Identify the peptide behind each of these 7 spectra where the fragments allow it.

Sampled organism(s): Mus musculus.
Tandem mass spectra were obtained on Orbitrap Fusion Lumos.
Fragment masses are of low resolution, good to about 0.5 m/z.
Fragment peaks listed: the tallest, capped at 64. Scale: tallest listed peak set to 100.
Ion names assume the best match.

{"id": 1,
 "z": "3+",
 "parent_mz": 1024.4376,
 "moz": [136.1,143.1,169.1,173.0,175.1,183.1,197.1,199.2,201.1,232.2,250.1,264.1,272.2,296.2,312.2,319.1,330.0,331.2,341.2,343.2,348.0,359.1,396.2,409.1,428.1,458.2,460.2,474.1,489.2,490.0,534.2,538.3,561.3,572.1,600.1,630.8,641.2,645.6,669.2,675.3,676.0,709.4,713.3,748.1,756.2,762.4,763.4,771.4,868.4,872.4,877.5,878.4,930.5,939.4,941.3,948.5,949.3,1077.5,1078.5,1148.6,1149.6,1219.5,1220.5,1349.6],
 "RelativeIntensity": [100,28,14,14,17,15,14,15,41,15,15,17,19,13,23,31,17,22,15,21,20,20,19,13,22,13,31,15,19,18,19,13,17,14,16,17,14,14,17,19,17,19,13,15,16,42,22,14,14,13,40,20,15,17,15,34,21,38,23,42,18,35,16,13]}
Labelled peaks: none made
Ranked matches: unidentified

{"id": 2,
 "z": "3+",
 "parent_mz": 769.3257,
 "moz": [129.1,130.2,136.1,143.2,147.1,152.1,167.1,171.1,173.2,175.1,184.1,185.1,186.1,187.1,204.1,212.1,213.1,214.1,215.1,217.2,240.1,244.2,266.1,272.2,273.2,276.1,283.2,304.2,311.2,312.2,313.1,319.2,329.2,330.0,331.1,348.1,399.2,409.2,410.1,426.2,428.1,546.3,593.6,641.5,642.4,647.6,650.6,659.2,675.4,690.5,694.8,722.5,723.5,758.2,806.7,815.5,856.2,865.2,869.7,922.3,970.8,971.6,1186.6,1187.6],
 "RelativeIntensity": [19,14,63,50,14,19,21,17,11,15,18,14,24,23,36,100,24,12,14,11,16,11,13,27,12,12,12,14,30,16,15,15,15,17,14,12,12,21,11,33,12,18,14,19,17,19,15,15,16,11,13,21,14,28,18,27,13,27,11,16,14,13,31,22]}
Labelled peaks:
147.1 → y1
204.1 → y2
319.2 → y3
856.2 → y15^2+
171.1 → b2
129.1 → y1-H2O
186.1 → y2-H2O
659.2 → y6-H3PO4
1186.6 → b12-H2O
143.2 → a2
240.1 → a3
1187.6 → b12-H2O 13C
Ranked matches:
#1 AVPNVDAGSIIS(+79.97)DTERS(+79.97)DDGK (confidence 0.30)
#2 AVPNVDAGS(+79.97)IISDTERS(+79.97)DDGK (confidence 0.25)
#3 AVPNVDAGSIISDT(+79.97)ERS(+79.97)DDGK (confidence 0.15)
#4 AVPNVDAGS(+79.97)IIS(+79.97)DTERSDDGK (confidence 0.10)
Localization is not certain.

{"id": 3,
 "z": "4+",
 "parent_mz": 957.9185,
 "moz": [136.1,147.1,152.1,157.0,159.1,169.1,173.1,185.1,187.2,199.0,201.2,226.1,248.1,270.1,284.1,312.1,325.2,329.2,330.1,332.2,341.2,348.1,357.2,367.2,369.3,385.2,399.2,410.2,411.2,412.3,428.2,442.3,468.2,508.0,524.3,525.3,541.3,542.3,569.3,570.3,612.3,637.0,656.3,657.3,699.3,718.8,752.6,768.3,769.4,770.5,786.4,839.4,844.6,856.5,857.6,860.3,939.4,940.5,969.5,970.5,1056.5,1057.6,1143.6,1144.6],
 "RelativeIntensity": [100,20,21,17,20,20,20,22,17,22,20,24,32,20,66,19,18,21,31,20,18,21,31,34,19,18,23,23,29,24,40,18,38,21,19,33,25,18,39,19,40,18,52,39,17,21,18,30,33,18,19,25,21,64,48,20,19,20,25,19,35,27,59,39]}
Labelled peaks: none made
Ranked matches: not identified

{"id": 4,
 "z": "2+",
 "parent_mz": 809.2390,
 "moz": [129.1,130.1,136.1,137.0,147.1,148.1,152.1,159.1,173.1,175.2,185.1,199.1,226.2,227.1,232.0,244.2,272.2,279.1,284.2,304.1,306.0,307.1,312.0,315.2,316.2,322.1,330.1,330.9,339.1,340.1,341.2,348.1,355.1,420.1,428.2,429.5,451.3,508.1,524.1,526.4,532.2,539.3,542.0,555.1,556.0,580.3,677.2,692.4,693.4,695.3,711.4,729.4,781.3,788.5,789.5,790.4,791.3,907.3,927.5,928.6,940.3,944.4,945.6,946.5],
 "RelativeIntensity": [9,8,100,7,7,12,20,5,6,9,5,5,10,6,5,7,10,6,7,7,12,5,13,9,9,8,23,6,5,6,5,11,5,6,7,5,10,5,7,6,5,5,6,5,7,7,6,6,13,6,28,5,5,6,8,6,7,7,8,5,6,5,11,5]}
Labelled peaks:
148.1 → y1
279.1 → y2
711.4 → y6
420.1 → b3
907.3 → b7
693.4 → y6-H2O
185.1 → b2-H3PO4
322.1 → b3-H3PO4
695.3 → b6-H3PO4
451.3 → y4 or b4-H3PO4
Ranked matches:
#1 S(+79.97)DHEEDNMEDGME (confidence 0.99)
Explained intensity: 17%
Organism: Mus musculus

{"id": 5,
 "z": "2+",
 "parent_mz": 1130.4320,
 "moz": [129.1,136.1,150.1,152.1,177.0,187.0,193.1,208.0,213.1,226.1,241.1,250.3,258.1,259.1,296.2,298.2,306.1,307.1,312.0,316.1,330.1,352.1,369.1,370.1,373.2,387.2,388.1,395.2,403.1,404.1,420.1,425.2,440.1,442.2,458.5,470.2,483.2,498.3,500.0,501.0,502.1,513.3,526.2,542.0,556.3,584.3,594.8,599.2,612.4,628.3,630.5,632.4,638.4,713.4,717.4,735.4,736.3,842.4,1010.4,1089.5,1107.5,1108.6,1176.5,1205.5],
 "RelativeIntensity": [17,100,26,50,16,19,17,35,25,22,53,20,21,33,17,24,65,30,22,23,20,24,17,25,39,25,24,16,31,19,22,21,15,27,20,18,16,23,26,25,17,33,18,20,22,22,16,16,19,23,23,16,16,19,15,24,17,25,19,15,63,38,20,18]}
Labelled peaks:
373.2 → y3
1205.5 → y11
259.1 → b2
129.1 → y1-H2O
258.1 → y2-H2O
442.2 → y4-H3PO4
513.3 → y5-H3PO4
584.3 → y6-H3PO4
713.4 → y7-H3PO4
842.4 → y8-H3PO4
1010.4 → y10-H3PO4
1107.5 → y11-H3PO4
241.1 → b2-H2O
370.1 → b3-H2O
Ranked matches:
#1 EEEEGAAATS(+79.97)PPAEEAAS(+79.97)PEK (confidence 0.85)
#2 EEEEGAAAT(+79.97)SPPAEEAAS(+79.97)PEK (confidence 0.10)
Localization is not certain.
Explained intensity: 26%
Organism: Mus musculus

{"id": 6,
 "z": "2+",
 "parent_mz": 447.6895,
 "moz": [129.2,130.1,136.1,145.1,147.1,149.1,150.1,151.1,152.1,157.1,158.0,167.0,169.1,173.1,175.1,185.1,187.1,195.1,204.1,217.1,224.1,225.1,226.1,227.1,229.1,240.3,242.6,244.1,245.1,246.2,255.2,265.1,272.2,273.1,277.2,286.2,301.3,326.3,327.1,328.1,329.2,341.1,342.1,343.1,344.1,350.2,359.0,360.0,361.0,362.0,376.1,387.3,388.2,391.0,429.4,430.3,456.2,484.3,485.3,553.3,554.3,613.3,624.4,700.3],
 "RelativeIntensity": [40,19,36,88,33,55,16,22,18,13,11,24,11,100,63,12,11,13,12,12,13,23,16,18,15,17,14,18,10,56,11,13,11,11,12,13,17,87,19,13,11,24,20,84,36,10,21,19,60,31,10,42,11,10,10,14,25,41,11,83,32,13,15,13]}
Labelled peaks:
175.1 → y1
387.3 → y3
326.3 → y5^2+
173.1 → b2
244.1 → b3
157.1 → y1-H2O
272.2 → y2-H2O
456.2 → y4-H3PO4
553.3 → y5-H3PO4
624.4 → y6-H3PO4
145.1 → a2
388.2 → y3 13C
Ranked matches:
#1 TAAPS(+79.97)PDR (confidence 0.98)
Explained intensity: 34%
Organism: Mus musculus

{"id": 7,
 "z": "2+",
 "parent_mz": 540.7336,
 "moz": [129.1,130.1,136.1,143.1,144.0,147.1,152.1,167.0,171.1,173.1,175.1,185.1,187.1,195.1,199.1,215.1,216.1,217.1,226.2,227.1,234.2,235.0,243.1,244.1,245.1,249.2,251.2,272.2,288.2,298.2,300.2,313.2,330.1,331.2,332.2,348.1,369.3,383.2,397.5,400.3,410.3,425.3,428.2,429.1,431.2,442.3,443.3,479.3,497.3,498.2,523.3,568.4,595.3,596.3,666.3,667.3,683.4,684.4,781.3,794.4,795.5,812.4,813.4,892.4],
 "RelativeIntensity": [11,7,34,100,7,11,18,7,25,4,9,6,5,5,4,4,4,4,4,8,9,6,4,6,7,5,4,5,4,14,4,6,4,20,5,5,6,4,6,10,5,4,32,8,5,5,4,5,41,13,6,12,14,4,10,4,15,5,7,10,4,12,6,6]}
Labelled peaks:
147.1 → y1
234.2 → y2
331.2 → y3
498.2 → y4
595.3 → y5
298.2 → y5^2+
666.3 → y6
781.3 → y7
171.1 → b2
300.2 → b3
129.1 → y1-H2O
217.1 → y2-NH3
313.2 → y3-H2O
400.3 → y4-H3PO4
497.3 → y5-H3PO4
249.2 → y5-H3PO4^2+
568.4 → y6-H3PO4
683.4 → y7-H3PO4
812.4 → y8-H3PO4
892.4 → y8-H2O
143.1 → a2
272.2 → a3
596.3 → y5 13C
667.3 → y6 13C
684.4 → y7-H3PO4 13C
813.4 → y8-H3PO4 13C
Ranked matches:
#1 GLEDAPS(+79.97)PSK (confidence 0.99)
Explained intensity: 58%
Organism: Mus musculus